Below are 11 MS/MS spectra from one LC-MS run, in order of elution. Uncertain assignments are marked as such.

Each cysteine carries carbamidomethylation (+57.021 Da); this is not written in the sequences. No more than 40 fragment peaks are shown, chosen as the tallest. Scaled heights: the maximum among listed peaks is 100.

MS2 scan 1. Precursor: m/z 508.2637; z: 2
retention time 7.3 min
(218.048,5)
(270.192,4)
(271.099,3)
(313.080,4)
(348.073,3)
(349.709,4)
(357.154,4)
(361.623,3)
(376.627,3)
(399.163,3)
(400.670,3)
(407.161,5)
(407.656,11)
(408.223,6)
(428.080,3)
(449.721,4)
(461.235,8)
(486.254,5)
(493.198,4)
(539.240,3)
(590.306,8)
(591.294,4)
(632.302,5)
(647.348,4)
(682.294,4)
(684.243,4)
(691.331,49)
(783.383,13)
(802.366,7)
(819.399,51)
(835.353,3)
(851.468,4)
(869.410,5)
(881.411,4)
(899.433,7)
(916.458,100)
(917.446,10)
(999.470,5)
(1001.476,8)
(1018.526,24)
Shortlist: unknown

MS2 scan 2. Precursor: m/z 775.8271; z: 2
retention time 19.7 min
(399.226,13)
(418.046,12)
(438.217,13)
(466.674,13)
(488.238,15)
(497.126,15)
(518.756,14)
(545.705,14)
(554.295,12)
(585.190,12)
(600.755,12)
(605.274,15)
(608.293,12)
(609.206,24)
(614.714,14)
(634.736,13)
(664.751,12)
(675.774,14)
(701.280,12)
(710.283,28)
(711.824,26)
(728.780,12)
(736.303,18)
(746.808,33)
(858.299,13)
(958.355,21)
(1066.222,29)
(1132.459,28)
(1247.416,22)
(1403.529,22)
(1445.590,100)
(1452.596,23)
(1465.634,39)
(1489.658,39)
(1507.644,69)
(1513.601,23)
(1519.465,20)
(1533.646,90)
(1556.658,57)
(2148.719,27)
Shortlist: no reliable match

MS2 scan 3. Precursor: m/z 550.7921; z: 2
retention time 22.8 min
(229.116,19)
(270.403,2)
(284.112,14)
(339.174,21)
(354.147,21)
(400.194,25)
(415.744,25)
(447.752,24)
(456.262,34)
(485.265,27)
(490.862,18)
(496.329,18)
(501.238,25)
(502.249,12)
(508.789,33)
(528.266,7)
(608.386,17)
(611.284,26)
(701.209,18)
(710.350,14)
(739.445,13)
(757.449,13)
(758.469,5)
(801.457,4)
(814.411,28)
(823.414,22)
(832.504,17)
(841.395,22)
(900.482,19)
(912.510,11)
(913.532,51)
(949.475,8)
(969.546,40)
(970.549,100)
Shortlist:
* MGSSELHVLK [0.90]
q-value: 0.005
Peak annotations: 969.546 is y9, 841.395 is b8, 496.329 is y4

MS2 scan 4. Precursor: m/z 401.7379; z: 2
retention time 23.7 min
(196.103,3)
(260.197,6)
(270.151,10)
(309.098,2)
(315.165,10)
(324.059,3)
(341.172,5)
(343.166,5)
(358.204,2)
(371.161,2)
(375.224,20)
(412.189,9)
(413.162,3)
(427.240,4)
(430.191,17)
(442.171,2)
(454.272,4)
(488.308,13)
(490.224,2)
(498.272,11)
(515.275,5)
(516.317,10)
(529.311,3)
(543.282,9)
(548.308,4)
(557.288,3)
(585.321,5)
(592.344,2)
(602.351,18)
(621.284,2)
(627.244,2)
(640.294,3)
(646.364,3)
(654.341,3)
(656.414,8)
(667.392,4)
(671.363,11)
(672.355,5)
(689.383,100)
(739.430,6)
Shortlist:
* LSNLDLK [0.90]
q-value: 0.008
Peak annotations: 689.383 is y6, 375.224 is y3, 602.351 is y5, 430.191 is internal-SNLD, 488.308 is y4, 315.165 is b3, 543.282 is b5, 260.197 is y2, 672.355 is y6-17, 585.321 is y5-17

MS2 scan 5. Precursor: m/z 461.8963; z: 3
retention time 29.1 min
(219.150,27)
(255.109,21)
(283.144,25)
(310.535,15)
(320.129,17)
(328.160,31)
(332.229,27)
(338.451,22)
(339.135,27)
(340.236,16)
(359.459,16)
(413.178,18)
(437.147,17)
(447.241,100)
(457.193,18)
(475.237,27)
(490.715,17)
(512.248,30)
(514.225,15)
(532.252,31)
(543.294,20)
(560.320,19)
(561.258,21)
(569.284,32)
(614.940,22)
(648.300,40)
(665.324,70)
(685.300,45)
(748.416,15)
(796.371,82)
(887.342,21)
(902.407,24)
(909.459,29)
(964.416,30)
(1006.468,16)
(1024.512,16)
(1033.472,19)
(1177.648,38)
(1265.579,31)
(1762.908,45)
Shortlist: unidentified

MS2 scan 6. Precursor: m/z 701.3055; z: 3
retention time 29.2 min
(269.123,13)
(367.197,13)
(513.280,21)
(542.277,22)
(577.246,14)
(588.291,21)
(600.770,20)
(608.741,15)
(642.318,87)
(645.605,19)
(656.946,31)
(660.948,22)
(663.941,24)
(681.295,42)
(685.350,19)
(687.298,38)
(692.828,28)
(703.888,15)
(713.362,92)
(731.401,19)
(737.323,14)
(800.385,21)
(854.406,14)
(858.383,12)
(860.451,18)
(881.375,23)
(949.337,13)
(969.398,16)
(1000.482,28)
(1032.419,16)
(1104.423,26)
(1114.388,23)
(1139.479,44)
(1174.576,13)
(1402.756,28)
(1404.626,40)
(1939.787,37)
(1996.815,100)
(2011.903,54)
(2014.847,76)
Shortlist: none found

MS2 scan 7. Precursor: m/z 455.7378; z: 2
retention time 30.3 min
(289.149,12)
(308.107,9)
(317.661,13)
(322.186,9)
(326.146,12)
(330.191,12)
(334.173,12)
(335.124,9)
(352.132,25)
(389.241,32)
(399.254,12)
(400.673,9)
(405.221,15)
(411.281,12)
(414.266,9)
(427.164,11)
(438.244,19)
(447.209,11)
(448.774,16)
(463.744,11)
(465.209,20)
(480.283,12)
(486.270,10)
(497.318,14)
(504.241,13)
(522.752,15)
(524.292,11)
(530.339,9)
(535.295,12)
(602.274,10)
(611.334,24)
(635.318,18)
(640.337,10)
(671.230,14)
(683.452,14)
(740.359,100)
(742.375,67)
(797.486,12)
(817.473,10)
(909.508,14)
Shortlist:
* GIGYMLKE [0.45]
Peak annotations: 740.359 is y6, 389.241 is y3, 352.132 is internal-GYM, 635.318 is b6

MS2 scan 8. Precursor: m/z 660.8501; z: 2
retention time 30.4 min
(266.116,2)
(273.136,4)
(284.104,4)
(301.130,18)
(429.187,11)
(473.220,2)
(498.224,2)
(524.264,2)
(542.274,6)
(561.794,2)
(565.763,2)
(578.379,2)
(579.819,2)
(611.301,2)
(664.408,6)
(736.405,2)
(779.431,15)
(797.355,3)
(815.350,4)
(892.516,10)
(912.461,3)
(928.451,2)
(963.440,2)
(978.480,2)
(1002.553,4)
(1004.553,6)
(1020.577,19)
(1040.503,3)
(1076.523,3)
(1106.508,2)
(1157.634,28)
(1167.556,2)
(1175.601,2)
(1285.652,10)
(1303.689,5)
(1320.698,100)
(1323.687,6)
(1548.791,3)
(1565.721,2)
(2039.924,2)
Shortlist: unknown

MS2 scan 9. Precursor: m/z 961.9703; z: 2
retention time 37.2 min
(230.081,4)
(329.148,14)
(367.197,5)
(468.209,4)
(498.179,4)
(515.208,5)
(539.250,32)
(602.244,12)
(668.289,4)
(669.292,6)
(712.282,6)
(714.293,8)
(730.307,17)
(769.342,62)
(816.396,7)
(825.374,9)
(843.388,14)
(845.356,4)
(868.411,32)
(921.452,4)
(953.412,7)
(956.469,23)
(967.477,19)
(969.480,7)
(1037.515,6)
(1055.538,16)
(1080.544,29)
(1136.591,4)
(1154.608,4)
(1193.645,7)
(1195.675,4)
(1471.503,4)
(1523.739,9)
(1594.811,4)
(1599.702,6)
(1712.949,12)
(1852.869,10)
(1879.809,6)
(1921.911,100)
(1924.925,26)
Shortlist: none found
Part of the spectrum fits: NDVADSQILVVTENGYGK (2+), giving 329.148 is b3, 367.197 is y3, 515.208 is b5, 602.244 is b6, 843.388 is b8, 956.469 is b9, 1055.538 is b10, 1154.608 is b11

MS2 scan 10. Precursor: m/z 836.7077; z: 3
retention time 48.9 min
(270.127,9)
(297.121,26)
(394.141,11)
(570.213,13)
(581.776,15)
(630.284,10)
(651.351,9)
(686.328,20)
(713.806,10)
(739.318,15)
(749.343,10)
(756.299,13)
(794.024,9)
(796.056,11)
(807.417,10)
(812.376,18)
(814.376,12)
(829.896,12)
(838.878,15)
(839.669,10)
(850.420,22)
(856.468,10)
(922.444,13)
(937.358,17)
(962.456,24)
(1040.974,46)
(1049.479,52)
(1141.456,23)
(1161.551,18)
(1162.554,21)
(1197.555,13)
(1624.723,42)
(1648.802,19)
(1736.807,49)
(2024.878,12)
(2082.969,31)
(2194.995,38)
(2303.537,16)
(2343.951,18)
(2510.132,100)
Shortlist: not identified

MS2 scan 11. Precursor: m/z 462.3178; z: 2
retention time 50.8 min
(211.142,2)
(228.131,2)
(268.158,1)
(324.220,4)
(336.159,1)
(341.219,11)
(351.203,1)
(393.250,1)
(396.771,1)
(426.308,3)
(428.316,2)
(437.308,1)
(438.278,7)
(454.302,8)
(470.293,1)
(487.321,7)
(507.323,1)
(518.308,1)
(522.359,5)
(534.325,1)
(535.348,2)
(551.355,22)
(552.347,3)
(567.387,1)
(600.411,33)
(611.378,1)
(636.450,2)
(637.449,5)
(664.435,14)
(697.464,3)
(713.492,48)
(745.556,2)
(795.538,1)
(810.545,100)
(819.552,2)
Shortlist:
* IPLLNLLK [0.95]
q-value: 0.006
Peak annotations: 810.545 is y7, 713.492 is y6, 600.411 is y5, 551.355 is b5, 664.435 is b6, 341.219 is internal-LLN, 454.302 is internal-LLNL, 487.321 is y4, 211.142 is b2, 437.308 is b4, 470.293 is y4-17, 534.325 is b5-17

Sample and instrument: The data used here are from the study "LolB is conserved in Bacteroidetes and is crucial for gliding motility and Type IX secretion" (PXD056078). Organism of origin: Flavobacterium johnsoniae. The proteins underwent trypsin digestion. Analysis was carried out on timsTOF Pro.